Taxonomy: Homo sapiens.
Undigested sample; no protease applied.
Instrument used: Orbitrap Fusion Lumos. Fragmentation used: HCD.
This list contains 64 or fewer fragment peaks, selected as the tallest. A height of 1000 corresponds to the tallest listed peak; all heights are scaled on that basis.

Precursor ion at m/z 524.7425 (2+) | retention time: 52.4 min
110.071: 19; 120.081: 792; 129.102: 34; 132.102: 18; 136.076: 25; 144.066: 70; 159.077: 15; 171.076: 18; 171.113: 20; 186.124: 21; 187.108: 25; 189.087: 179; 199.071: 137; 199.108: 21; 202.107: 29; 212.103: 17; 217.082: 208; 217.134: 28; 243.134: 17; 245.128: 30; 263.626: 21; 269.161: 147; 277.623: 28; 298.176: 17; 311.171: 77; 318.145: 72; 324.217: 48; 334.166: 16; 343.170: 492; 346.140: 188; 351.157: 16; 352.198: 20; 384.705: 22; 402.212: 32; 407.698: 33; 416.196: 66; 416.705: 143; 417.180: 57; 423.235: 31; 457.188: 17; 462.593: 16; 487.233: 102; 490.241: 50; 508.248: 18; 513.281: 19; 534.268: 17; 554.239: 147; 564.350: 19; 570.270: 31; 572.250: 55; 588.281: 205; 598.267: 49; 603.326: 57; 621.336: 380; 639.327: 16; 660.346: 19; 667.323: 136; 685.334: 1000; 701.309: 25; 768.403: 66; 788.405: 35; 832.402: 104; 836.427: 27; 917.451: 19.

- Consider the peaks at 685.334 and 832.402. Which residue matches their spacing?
  For a gap of 147.068, the match is phenylalanine (F), with residue mass 147.068.

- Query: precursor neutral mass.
  Mass (neutral) 1047.470 Da, computed as (m/z − 1.00728) × 2.

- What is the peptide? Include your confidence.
  DTFPTAM[+15.9949]HI
Match confidence: 99%

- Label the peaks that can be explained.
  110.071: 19 immonium H; 120.081: 792 immonium F; 129.102: 34 unknown; 132.102: 18 y1; 136.076: 25 unknown; 144.066: 70 unknown; 159.077: 15 unknown; 171.076: 18 unknown; 171.113: 20 internal PT-CO; 186.124: 21 unknown; 187.108: 25 unknown; 189.087: 179 a2; 199.071: 137 b2-H2O; 199.108: 21 internal PT; 202.107: 29 unknown; 212.103: 17 unknown; 217.082: 208 b2; 217.134: 28 internal FP-CO; 243.134: 17 unknown; 245.128: 30 internal FP; 263.626: 21 unknown; 269.161: 147 y2; 277.623: 28 unknown; 298.176: 17 unknown; 311.171: 77 y6-CH4SO++; 318.145: 72 unknown; 324.217: 48 unknown; 334.166: 16 y6-H2O++; 343.170: 492 y6++; 346.140: 188 b3-H2O; 351.157: 16 unknown; 352.198: 20 y3-CH4SO; 384.705: 22 y7-CH4SO++; 402.212: 32 unknown; 407.698: 33 y7-H2O++; 416.196: 66 y3; 416.705: 143 y7++; 417.180: 57 internal PTAM[+15.9949]; 423.235: 31 y4-CH4SO; 457.188: 17 internal TAM[+15.9949]H; 462.593: 16 unknown; 487.233: 102 y4; 490.241: 50 unknown; 508.248: 18 unknown; 513.281: 19 unknown; 534.268: 17 unknown; 554.239: 147 internal PTAM[+15.9949]H; 564.350: 19 unknown; 570.270: 31 y5-H2O; 572.250: 55 unknown; 588.281: 205 y5; 598.267: 49 unknown; 603.326: 57 unknown; 621.336: 380 y6-CH4SO; 639.327: 16 unknown; 660.346: 19 unknown; 667.323: 136 y6-H2O; 685.334: 1000 y6; 701.309: 25 unknown; 768.403: 66 y7-CH4SO; 788.405: 35 unknown; 832.402: 104 y7; 836.427: 27 unknown; 917.451: 19 unknown.

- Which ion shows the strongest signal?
  m/z 685.334 is due to y6, that is, the last 6 residues (PTAMHI), charge 1+.

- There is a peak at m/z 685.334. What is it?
  m/z 685.334 = y6; the last 6 residues (PTAMHI), charge 1+.